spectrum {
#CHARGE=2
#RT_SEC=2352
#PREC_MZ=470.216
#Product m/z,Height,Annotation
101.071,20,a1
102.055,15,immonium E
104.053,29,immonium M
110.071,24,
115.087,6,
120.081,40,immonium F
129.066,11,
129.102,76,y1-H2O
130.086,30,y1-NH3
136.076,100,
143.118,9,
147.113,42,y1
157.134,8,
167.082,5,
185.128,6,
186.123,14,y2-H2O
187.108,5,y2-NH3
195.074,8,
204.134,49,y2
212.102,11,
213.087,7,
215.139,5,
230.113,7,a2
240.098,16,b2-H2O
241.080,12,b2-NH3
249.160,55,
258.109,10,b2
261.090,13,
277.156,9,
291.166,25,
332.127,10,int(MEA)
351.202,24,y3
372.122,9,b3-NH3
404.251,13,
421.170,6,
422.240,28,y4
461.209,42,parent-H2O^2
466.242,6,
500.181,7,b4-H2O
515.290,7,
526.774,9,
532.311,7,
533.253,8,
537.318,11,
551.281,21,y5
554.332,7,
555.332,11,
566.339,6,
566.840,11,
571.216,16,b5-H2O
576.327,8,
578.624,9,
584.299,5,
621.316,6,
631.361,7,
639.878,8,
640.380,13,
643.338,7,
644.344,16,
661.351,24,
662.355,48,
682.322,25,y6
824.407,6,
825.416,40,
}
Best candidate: QEMEAFGK
P(correct): 99%
Next best: none
Calculated monoisotopic mass: 938.4168 Da | Bond coverage: 6 of 7 | Species: Homo sapiens | Residues the ladder does not order: Q1-E2

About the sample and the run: Source species: Homo sapiens. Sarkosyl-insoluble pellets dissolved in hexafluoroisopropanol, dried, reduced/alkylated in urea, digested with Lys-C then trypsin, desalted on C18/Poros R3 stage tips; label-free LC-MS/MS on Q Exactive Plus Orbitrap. Sample details: material: brain; extract: sarkosyl-insoluble fraction; method: label-free LC-MS/MS, Q Exactive Plus. The protein sample was treated with trypsin for digestion. The technique used to fragment the peptides was HCD.